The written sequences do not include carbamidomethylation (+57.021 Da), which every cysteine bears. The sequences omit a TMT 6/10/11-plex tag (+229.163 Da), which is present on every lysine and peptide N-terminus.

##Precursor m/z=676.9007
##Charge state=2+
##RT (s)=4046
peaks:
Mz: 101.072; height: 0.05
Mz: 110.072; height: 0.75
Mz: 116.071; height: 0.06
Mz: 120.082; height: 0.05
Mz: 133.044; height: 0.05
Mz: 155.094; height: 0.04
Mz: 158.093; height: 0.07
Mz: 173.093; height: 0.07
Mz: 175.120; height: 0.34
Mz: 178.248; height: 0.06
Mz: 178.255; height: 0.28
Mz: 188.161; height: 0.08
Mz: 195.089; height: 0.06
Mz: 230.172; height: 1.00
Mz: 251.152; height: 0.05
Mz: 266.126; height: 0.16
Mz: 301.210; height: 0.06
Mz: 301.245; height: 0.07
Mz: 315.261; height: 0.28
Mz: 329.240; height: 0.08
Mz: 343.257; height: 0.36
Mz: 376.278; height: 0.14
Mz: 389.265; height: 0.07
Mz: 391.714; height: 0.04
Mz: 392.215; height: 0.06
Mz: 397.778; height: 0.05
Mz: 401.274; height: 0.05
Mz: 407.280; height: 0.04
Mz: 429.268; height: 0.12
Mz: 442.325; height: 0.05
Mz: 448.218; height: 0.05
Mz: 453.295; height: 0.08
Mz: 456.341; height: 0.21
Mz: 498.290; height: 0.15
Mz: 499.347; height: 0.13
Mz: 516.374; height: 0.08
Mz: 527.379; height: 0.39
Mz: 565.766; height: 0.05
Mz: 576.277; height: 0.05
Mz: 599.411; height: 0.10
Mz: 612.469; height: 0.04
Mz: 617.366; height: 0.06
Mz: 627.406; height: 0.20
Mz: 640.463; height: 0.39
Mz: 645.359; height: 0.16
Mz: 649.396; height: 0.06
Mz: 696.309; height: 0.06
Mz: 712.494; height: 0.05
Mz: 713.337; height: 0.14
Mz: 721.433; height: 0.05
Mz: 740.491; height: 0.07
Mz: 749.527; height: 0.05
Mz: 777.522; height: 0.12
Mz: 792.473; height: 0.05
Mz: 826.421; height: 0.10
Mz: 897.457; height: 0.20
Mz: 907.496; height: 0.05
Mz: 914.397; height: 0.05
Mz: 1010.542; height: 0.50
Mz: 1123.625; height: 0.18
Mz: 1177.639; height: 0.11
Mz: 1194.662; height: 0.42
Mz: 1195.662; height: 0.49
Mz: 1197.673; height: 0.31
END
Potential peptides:
#1 ILALHQSGER (99%)
PTMs: only the fixed ones | Molecular formula: C56[13C]4H102N17[15N]O17 | Mass error: +6.9 ppm | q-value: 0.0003 | Source protein: Polyprenyl synthetase (Dhaf_3361, B8G2M9) | Residues: 241-250 | Protein's organism: Desulfitobacterium hafniense | Precursor neutral mass: 1351.787 Da | Specificity: one end was not made by the enzyme | Order not shown by the fragments: S7-E9
Fragment assignments:
- intact tag, 230.172
- immonium H, 110.072
- y9, 1010.542
- b4, 640.463
- b3, 527.379
- b1, 343.257
- y1, 175.120
- a1, 315.261
- b2, 456.341
- y8, 897.457
- int. HQ, 266.126
- y6, 713.337
- b5, 777.522
- y7, 826.421
- b6++, 453.295
- b5++, 389.265
- y1-NH3, 158.093
- y6-NH3, 696.309
- a5, 749.527
- y5, 576.277
- y4, 448.218
- immonium Q, 101.072
- int. LH, 251.152
- a4, 612.469

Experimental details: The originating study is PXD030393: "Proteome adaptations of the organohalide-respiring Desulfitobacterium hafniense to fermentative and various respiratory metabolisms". The sample comes from Desulfitobacterium hafniense DCB-2. Sample details: strain: DCB-2; material: cells; extract: OFF-Gel peptide fraction; fraction: 09. The enzyme used for digestion was trypsin. Fragment spectra were generated by HCD and measured on Orbitrap Fusion Lumos.